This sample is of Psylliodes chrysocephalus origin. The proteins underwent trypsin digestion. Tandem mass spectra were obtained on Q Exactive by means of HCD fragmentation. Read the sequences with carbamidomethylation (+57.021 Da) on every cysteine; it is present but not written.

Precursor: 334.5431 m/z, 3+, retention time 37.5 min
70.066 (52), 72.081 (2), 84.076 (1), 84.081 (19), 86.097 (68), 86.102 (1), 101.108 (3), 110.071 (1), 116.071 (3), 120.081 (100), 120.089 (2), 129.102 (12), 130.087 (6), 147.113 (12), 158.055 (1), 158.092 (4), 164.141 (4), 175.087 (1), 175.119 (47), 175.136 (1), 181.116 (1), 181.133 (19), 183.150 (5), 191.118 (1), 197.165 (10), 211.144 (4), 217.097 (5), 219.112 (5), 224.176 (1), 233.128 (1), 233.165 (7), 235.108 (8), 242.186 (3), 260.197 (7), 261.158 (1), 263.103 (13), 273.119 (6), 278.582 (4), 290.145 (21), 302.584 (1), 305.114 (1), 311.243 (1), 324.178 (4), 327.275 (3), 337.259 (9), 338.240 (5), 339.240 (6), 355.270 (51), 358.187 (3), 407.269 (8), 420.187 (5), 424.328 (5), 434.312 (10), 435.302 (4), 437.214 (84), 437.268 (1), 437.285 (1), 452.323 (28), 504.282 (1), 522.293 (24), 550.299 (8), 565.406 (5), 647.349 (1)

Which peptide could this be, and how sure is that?
KLIPLFDR
Match confidence: confident

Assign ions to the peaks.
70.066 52 P immonium
72.081 2 unknown
84.076 1 unknown
84.081 19 K-NH3 immonium
86.097 68 L/I immonium
86.102 1 unknown
101.108 3 a1+
110.071 1 unknown
116.071 3 unknown
120.081 100 F immonium
120.089 2 unknown
129.102 12 unknown
130.087 6 unknown
147.113 12 unknown
158.055 1 unknown
158.092 4 y1-NH3+
164.141 4 unknown
175.087 1 unknown
175.119 47 y1+
175.136 1 unknown
181.116 1 unknown
181.133 19 unknown
183.150 5 internal-IP-CO
191.118 1 unknown
197.165 10 unknown
211.144 4 internal-IP
217.097 5 unknown
219.112 5 y3++
224.176 1 b2-H2O+
233.128 1 unknown
233.165 7 internal-LF-CO
235.108 8 internal-FD-CO
242.186 3 b2+
260.197 7 unknown
261.158 1 internal-LF
263.103 13 internal-FD
273.119 6 y2-NH3+
278.582 4 unknown
290.145 21 y2+
302.584 1 unknown
305.114 1 unknown
311.243 1 unknown
324.178 4 y5++
327.275 3 a3+
337.259 9 b3-H2O+
338.240 5 b3-NH3+
339.240 6 unknown
355.270 51 b3+
358.187 3 unknown
407.269 8 unknown
420.187 5 y3-NH3+
424.328 5 a4+
434.312 10 b4-H2O+
435.302 4 unknown
437.214 84 y3+
437.268 1 y7++
437.285 1 unknown
452.323 28 b4+
504.282 1 unknown
522.293 24 unknown
550.299 8 y4+
565.406 5 b5+
647.349 1 y5+

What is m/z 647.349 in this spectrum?
Peak at m/z 647.349, assigned y5+: the last 5 residues (PLFDR), charge 1+.

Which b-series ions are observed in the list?
b2, b3, b4 and b5.

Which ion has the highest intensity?
The annotation at m/z 120.081 is F immonium, which stands for the immonium ion of phenylalanine.

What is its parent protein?
10 kDa heat shock protein, mitochondrial (PSYICH_LOCUS6026, A0A9P0CV72), residues 7 to 14.